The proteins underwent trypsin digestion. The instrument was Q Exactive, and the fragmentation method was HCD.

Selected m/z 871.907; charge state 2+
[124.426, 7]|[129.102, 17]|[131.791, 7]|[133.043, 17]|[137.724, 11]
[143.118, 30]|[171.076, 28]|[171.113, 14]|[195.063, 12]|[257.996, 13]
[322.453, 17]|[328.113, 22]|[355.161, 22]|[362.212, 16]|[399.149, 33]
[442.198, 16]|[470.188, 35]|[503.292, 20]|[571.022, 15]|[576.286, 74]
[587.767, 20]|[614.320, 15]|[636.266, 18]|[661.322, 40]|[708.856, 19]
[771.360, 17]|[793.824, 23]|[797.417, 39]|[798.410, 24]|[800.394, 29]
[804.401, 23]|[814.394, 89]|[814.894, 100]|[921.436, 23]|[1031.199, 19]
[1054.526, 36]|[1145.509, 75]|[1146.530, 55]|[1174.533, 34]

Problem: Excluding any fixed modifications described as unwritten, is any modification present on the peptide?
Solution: No, none to report.

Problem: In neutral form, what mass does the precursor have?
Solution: Take the m/z, subtract 1.00728, multiply what remains by 2, and you get 1741.799 Da.

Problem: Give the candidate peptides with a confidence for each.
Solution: DPDAAKPEDWDERAK
Probability correct: 99%

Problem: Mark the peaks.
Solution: y(4) 503.292, y(6) 804.401, y(9) 1145.509, y(14)(2+) 814.394, b(3) 328.113, b(4) 399.149, b(5) 470.188, y(1)-H2O 129.102, PDAA internal 355.161, y(14)(2+) M+1 814.894

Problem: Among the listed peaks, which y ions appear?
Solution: y4, y6, y9 and y14.

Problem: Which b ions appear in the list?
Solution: b3, b4 and b5.